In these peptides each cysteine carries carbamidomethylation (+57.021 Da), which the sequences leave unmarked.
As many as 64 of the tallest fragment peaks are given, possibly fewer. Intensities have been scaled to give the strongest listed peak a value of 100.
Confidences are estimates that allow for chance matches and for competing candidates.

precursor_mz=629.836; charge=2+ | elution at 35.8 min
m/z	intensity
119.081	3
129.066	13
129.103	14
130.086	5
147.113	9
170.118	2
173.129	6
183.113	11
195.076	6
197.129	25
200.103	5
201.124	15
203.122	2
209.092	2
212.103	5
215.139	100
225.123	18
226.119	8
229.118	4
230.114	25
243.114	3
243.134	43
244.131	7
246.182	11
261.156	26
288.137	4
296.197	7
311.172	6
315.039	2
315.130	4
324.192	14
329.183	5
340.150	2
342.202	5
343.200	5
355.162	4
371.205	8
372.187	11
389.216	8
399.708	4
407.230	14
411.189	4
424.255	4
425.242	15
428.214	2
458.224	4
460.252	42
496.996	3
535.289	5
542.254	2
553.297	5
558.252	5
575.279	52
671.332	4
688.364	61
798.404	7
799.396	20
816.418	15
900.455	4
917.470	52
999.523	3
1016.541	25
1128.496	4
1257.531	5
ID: EIVTQIDAQNK (confidence 0.99)
Formula: C53H91N15O20 | Calculated monoisotopic mass: 1257.6565 Da | Intensity explained: 82% | Backbone bonds with an ion: 9 of 10 | Taxon: Homo sapiens | Measured neutral mass: 1257.657 Da | Residues the ladder does not order: E1-I2
Fragment annotation:
119.081	3	?
129.066	13	?
129.103	14	y1-H2O
130.086	5	y1-NH3
147.113	9	y1
170.118	2	?
173.129	6	VT-CO internal
183.113	11	VT-H2O internal
195.076	6	?
197.129	25	?
200.103	5	AQ internal
201.124	15	VT internal
203.122	2	?
209.092	2	?
212.103	5	TQ-H2O internal
215.139	100	a2
225.123	18	b2-H2O
226.119	8	?
229.118	4	ID internal
230.114	25	TQ internal
243.114	3	?
243.134	43	b2
244.131	7	y2-NH3
246.182	11	?
261.156	26	y2
288.137	4	?
296.197	7	?
311.172	6	VTQ-H2O internal
315.039	2	?
315.130	4	DAQ internal
324.192	14	b3-H2O
329.183	5	VTQ internal
340.150	2	?
342.202	5	b3
343.200	5	TQI internal
355.162	4	?
371.205	8	y3-H2O
372.187	11	y3-NH3
389.216	8	y3
399.708	4	y7-H2O++
407.230	14	?
411.189	4	?
424.255	4	?
425.242	15	b4-H2O
428.214	2	QIDA internal
458.224	4	TQID internal
460.252	42	y4
496.996	3	?
535.289	5	?
542.254	2	?
553.297	5	b5-H2O
558.252	5	y5-NH3
575.279	52	y5
671.332	4	y6-NH3
688.364	61	y6
798.404	7	y7-H2O
799.396	20	y7-NH3
816.418	15	y7
900.455	4	?
917.470	52	y8
999.523	3	?
1016.541	25	y9
1128.496	4	?
1257.531	5	?

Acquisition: The sample analysed here came from Homo sapiens. These are HCD spectra.